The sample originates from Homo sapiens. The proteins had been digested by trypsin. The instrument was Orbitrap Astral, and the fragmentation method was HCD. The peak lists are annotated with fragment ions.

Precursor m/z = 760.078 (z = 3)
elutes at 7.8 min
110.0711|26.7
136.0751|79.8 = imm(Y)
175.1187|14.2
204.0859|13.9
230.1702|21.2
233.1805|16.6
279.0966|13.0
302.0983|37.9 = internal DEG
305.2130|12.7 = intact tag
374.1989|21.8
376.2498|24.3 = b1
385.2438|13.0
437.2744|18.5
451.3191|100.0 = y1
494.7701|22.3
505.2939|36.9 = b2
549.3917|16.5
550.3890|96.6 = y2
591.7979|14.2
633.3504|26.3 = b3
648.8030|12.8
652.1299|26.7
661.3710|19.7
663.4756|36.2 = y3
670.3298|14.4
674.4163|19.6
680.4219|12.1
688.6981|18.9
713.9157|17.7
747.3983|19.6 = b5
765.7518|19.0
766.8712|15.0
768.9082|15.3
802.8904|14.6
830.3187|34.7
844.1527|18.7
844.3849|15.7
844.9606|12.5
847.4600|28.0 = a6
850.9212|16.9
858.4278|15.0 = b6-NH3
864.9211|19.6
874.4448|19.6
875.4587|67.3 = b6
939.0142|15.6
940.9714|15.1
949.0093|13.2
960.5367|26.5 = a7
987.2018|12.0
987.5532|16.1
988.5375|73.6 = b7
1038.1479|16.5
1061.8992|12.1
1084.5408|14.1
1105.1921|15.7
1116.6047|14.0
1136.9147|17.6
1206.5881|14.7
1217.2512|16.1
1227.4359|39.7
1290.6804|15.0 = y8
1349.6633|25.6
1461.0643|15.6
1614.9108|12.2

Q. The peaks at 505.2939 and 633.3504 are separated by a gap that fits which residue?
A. The residue mass of glutamine (Q) is 128.0586, which matches the gap of 128.0565.

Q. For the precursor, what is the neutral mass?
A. Subtract 1.00728 from the m/z and multiply the result by 3: 2277.212 Da.

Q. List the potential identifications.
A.
1) (+304.21)-AEQGGQIYDEGYLVK(+304.21) - very high, 99%

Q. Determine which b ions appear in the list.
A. b1, b2, b3, b5, b6 and b7.

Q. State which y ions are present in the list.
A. y1, y2, y3 and y8.

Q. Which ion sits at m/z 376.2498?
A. The identity of the m/z 376.2498 peak is b1: the first residue (A), charge 1+.